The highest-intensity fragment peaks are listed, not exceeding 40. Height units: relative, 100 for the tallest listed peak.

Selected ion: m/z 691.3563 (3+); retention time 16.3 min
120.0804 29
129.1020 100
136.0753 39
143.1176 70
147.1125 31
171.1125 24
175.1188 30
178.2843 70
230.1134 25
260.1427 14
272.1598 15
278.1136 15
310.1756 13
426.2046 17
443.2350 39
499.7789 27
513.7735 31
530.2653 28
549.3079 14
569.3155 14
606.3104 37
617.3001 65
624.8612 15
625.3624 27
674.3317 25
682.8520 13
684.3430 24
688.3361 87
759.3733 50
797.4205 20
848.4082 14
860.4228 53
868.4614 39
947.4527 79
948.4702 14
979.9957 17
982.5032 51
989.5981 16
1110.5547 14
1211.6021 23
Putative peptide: HQKDVFLSAVSTAASSPGNR
Estimated confidence: 99%
Formula: C88H142N28O30; Calculated mass: 2071.0447 Da; Mass error: +1.2 ppm; Protein's organism: Mus musculus
Fragment annotation: 175.1188: y1; 443.2350: y4; 530.2653: y5; 617.3001: y6; 688.3361: y7; 759.3733: y8; 860.4228: y9; 947.4527: y10; 868.4614: b7; 513.7735: b9²⁺; 426.2046: y4-NH3; 143.1176: int(AV-CO); 171.1125: int(AV); 230.1134: int(AAS); 272.1598: int(LSA); 120.0804: imm(F)

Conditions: Sample organism: Mus musculus. The protease here was trypsin. The spectra come from LTQ Orbitrap Elite, and fragmentation was by HCD.